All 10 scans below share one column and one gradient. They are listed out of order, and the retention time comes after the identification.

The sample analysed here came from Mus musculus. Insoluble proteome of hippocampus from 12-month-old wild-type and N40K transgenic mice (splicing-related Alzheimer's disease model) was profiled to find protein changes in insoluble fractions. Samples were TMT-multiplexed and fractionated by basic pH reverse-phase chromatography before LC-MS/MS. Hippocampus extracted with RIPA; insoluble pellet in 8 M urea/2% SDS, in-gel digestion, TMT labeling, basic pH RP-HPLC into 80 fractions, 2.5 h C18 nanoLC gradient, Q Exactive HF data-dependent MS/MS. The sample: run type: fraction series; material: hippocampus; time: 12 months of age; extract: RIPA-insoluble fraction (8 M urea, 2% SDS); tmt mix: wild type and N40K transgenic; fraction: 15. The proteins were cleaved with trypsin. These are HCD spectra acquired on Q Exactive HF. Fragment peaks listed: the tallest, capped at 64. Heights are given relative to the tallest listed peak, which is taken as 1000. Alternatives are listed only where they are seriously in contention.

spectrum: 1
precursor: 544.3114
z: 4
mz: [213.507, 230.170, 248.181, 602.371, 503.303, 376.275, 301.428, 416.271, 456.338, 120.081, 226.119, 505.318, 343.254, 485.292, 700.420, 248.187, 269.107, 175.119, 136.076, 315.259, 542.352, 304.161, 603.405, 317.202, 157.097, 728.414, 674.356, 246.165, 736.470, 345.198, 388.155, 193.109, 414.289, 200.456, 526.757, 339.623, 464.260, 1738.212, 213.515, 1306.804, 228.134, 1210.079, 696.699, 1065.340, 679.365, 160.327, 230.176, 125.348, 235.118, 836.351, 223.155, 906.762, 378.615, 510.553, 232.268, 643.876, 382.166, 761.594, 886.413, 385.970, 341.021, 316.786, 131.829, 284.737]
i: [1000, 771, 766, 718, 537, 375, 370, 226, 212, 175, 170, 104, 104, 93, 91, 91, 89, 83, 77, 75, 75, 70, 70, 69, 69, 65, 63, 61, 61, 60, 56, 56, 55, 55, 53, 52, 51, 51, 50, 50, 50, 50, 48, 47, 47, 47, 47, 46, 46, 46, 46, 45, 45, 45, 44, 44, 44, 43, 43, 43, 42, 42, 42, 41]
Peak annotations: 230.17 = tag ion | 317.20 = b1 | 376.28 = y1 | 416.27 = b2 | 464.26 = NLVH internal | 485.29 = b3-H2O | 503.30 = b3 | 505.32 = y2 | 602.37 = y3 | 643.88 = b10-H2O^2 | 700.42 = a5 | 728.41 = b5
Candidate sequences:
1) [+229.1629]-SVSPQLNLVHMHPEK[+229.1629] (confidence 99%)
Recorded at 62.4 min

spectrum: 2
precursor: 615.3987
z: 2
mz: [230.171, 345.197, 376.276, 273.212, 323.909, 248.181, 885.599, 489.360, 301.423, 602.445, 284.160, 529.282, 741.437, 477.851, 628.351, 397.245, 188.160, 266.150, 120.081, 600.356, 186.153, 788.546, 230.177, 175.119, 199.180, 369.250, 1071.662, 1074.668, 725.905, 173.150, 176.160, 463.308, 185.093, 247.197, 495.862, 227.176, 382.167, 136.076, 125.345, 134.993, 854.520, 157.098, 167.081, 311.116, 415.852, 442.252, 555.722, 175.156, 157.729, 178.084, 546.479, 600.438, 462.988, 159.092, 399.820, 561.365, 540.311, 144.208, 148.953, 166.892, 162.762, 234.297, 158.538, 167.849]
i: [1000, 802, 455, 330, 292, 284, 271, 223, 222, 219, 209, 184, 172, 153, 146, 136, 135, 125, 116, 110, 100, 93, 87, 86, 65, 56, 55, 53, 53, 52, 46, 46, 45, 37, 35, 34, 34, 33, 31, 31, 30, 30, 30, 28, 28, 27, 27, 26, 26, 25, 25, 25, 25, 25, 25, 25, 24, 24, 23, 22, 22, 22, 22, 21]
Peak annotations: 230.17 = tag ion | 266.15 = PSV-H2O internal | 284.16 = PSV internal | 345.20 = b1 | 376.28 = y1 | 397.25 = PSVL internal | 442.25 = b2 | 489.36 = y2 | 529.28 = b3 | 600.36 = a4 | 602.45 = y3 | 628.35 = b4 | 741.44 = b5 | 788.55 = y5 | 854.52 = b6 | 885.60 = y6
Candidate sequences:
1) [+229.1629]-DPSVLIK[+229.1629] (confidence 99%)
Recorded at 60.8 min

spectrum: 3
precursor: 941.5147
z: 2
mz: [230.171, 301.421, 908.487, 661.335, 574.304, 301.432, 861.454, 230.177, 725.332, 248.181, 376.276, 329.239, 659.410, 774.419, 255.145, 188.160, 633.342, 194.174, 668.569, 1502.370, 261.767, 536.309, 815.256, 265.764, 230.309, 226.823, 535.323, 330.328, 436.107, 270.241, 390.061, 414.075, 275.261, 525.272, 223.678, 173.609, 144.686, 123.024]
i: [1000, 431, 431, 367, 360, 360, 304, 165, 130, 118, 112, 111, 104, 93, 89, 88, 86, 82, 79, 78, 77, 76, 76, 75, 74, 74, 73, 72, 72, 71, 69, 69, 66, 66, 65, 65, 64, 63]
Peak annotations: 230.17 = tag ion | 376.28 = y1 | 536.31 = y2 | 574.30 = b3 | 633.34 = a4 | 661.34 = b4 | 774.42 = b5 | 861.45 = b6 | 908.49 = y5
Candidate sequences:
1) [+229.1629]-TNESISLPFQC[+57.0215]K[+229.1629] (confidence 99%)
Recorded at 79.8 min

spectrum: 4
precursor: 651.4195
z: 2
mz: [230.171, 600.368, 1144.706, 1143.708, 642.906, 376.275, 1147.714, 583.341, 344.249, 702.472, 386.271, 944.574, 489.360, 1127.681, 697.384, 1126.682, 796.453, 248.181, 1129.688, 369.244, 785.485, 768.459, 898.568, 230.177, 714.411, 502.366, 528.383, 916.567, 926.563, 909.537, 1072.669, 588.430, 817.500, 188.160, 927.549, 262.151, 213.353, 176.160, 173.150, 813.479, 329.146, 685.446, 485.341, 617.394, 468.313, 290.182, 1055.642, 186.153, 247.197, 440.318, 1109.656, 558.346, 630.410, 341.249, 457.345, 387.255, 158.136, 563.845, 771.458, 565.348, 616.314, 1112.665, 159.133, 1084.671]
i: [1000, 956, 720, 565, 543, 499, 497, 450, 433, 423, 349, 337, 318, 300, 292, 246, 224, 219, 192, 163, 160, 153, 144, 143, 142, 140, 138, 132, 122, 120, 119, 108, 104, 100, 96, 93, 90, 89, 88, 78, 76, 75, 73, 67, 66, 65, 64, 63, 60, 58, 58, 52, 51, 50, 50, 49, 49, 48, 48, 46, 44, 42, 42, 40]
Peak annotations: 230.17 = tag ion | 329.15 = VDN internal | 376.28 = y1 | 386.27 = b1 | 457.35 = a2 | 468.31 = b2-NH3 | 485.34 = b2 | 489.36 = y2 | 583.34 = b3-NH3 | 588.43 = y3 | 600.37 = b3 | 642.91 = prec-NH3^2 | 685.45 = y4-NH3 | 697.38 = b4-NH3 | 702.47 = y4 | 714.41 = b4 | 785.49 = a5 | 796.45 = b5-NH3 | 813.48 = b5 | 817.50 = y5 | 898.57 = a6 | 909.54 = b6-NH3 | 916.57 = y6 | 926.56 = b6
Candidate sequences:
1) [+229.1629]-RVDNVLK[+229.1629] (confidence 99%)
Recorded at 31.2 min

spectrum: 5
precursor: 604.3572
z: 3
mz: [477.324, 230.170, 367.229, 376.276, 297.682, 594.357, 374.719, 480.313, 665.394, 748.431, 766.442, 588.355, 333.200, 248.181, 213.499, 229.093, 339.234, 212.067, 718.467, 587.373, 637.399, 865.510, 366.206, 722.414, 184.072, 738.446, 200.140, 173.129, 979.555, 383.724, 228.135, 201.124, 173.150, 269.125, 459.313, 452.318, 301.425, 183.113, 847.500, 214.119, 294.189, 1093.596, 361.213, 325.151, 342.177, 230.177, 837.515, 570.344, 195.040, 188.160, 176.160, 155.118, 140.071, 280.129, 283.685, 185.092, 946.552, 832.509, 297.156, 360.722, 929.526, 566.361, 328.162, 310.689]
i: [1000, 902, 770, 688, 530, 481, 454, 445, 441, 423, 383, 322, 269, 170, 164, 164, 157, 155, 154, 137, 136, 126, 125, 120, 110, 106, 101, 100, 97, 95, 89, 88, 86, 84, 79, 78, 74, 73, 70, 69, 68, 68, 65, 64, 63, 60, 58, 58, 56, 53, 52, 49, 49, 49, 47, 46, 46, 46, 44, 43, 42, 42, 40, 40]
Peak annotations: 173.13 = TV-CO internal | 183.11 = TV-H2O internal | 200.14 = LN-CO internal | 201.12 = TV internal | 214.12 = VN internal | 228.14 = LN internal | 229.09 = NN internal | 230.17 = tag ion | 294.19 = y3-H2O^2 | 297.68 = b3^2 | 328.16 = VNN internal | 333.20 = b4^2 | 339.23 = a1 | 342.18 = NNL internal | 367.23 = b1 | 374.72 = b5-H2O^2 | 376.28 = y1 | 383.72 = b5^2 | 452.32 = a2 | 459.31 = y2-H2O | 477.32 = y2 | 480.31 = b2 | 566.36 = a3 | 587.37 = y3-H2O | 588.36 = y3-NH3 | 594.36 = b3 | 637.40 = a4 | 665.39 = b4 | 718.47 = y4 | 738.45 = a5 | 748.43 = b5-H2O | 766.44 = b5 | 832.51 = y5 | 837.52 = a6 | 847.50 = b6-H2O | 865.51 = b6 | 929.53 = y6-NH3 | 946.55 = y6 | 979.56 = b7 | 1093.60 = b8
Candidate sequences:
1) [+229.1629]-HLNATVNNLQTK[+229.1629] (confidence 99%)
Recorded at 38.1 min

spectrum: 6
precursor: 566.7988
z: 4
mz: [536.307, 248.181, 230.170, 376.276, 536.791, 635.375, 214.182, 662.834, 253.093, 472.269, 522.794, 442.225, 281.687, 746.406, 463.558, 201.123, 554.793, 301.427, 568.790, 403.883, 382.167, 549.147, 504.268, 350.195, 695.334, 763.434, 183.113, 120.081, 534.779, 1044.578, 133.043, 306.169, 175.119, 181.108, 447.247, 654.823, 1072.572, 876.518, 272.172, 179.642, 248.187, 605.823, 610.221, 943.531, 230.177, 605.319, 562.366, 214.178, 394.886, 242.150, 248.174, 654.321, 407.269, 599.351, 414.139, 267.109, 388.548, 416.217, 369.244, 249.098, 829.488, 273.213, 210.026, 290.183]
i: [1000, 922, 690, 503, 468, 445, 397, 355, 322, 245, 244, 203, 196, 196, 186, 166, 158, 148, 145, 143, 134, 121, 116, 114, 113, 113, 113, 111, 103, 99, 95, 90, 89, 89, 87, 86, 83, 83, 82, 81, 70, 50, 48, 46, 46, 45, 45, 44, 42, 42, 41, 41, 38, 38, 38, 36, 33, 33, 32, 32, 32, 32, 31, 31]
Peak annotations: 120.08 = imm F | 133.04 = imm C(cam) | 230.17 = tag ion | 376.28 = y1 | 447.25 = b5^2 | 463.56 = b9^3 | 504.27 = b6^2 | 536.31 = y2 | 568.79 = b7^2 | 635.38 = y3 | 746.41 = y4-NH3 | 763.43 = y4 | 829.49 = b5-CH4SO | 876.52 = y5 | 943.53 = b6-CH4SO | 1072.57 = b7-CH4SO
Candidate sequences:
1) [+229.1629]-RM[+15.9949]FVNNEHDLQVC[+57.0215]K[+229.1629] (confidence 99%)
Recorded at 37.7 min

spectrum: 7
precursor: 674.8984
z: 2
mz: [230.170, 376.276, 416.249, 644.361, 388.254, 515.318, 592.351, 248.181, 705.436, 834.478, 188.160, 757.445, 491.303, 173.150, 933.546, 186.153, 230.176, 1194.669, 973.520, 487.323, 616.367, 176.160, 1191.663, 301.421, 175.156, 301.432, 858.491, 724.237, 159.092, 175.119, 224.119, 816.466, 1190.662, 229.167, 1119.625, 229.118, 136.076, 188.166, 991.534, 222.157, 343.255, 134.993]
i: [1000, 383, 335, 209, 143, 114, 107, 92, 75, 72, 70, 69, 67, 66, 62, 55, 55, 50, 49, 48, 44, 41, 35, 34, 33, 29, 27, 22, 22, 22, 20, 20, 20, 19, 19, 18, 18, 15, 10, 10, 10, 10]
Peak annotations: 159.09 = imm W | 229.12 = VE internal | 230.17 = tag ion | 376.28 = y1 | 388.25 = a1 | 416.25 = b1 | 487.32 = a2 | 491.30 = y2 | 515.32 = b2 | 592.35 = y3 | 616.37 = a3 | 644.36 = b3 | 705.44 = y4 | 757.45 = b4 | 816.47 = y5-H2O | 834.48 = y5 | 858.49 = b5 | 933.55 = y6 | 973.52 = b6
Candidate sequences:
1) [+229.1629]-WVELTDK[+229.1629] (confidence 99%)
Recorded at 72.1 min

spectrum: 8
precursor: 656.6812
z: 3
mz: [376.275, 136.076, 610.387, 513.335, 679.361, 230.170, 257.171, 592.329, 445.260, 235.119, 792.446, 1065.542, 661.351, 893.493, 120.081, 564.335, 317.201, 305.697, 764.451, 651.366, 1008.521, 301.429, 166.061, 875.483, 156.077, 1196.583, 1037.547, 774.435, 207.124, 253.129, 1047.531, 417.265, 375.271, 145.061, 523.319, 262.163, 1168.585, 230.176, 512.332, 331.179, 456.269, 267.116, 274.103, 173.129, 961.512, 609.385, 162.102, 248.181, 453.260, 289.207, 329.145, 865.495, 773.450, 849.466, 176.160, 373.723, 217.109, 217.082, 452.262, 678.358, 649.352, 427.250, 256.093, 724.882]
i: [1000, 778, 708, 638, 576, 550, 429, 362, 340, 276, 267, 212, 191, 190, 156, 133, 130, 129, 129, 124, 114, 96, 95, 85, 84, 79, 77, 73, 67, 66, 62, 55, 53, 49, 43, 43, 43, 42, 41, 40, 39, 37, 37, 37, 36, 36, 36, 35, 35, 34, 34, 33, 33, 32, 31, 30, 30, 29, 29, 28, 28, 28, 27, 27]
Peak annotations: 120.08 = imm F | 136.08 = imm Y | 207.12 = PH-CO internal | 230.17 = tag ion | 235.12 = PH internal | 257.17 = y2^2 | 289.21 = a1 | 305.70 = y3^2 | 317.20 = b1 | 376.28 = y1 | 417.27 = a2 | 427.25 = b2-H2O | 445.26 = b2 | 513.34 = y2 | 564.34 = a3 | 592.33 = b3 | 610.39 = y3 | 651.37 = a4 | 661.35 = b4-H2O | 679.36 = b4 | 764.45 = a5 | 773.45 = y4 | 774.44 = b5-H2O | 792.45 = b5 | 865.50 = a6 | 875.48 = b6-H2O | 893.49 = b6 | 961.51 = y6 | 1047.53 = b8-NH3
Candidate sequences:
1) [+229.1629]-SQFSLTNGMYPHK[+229.1629] (confidence 90%)
Recorded at 65.5 min

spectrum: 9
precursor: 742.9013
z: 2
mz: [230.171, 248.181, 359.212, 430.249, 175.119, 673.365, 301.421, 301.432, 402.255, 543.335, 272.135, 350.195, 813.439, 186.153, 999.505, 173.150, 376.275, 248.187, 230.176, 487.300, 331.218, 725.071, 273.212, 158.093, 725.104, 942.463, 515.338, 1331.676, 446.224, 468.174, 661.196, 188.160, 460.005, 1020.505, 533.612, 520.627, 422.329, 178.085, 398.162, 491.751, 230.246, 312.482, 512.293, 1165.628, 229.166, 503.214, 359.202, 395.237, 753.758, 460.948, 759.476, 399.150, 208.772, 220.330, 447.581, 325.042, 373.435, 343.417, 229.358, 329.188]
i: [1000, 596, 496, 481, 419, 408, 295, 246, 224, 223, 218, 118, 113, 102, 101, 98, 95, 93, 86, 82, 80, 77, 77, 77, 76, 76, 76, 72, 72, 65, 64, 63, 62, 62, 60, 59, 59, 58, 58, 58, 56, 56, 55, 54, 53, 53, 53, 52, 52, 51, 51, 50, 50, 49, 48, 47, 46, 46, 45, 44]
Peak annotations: 158.09 = y1-NH3 | 175.12 = y1 | 230.17 = tag ion | 272.14 = y2-NH3 | 331.22 = a1 | 359.21 = b1 | 399.15 = PDGE internal | 402.26 = a2 | 430.25 = b2 | 487.30 = y4 | 515.34 = a3 | 543.34 = b3 | 673.37 = y6 | 942.46 = y9
Candidate sequences:
1) [+229.1629]-EAIGPDGEVVNR (confidence 99%)
Recorded at 32.0 min

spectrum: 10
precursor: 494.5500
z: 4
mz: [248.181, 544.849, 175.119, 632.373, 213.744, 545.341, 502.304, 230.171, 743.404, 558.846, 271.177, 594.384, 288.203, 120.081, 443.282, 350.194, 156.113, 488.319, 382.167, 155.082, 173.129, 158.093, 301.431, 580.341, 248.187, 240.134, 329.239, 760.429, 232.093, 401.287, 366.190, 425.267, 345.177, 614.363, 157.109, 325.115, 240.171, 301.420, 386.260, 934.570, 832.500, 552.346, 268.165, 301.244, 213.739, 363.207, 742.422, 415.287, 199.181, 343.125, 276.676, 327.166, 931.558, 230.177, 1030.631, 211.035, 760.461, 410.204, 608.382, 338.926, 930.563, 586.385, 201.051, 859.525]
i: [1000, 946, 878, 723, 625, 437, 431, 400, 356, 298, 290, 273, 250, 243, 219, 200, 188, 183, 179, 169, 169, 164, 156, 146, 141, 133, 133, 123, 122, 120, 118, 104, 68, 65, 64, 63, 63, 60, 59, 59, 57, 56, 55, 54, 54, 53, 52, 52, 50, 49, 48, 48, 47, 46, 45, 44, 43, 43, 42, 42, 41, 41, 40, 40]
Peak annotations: 155.08 = PG internal | 157.11 = y1-H2O | 158.09 = y1-NH3 | 175.12 = y1 | 230.17 = tag ion | 232.09 = SGS internal | 268.17 = PGI internal | 271.18 = y2-NH3 | 288.20 = y2 | 301.24 = a1 | 329.24 = b1 | 345.18 = SGSI internal | 386.26 = b2 | 401.29 = y3 | 415.29 = a3 | 425.27 = b6^2 | 443.28 = b3 | 488.32 = y4 | 502.30 = b8^2 | 545.34 = y5 | 552.35 = a4 | 558.85 = b9^2 | 580.34 = b4 | 608.38 = b10^2 | 614.36 = y6-H2O | 632.37 = y6 | 742.42 = y7-H2O | 743.40 = y7-NH3 | 760.43 = y7 | 832.50 = b6-NH3
Candidate sequences:
1) [+229.1629]-VGGHLRPGIVQSGSIIR (confidence 99%)
Recorded at 49.5 min